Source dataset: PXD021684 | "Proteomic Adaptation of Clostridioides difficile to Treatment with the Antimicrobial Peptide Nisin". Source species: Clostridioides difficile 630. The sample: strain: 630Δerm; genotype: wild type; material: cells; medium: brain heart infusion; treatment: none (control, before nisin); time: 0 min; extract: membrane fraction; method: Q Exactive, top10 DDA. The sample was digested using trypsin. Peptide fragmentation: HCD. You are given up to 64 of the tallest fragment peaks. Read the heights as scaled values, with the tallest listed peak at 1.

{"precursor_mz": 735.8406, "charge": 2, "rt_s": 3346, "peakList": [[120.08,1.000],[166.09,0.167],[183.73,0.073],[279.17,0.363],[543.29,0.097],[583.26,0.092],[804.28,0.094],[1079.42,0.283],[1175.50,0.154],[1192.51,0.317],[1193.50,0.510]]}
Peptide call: FGDESDKEGGGLLF 0.60
Neutral mass: 1469.667 Da
Assignments:
  166.09 y1 +F
  279.17 y2 +L
  1079.42 b11
  1192.51 b12 +L
  1175.50 b12-NH3
  120.08 immonium F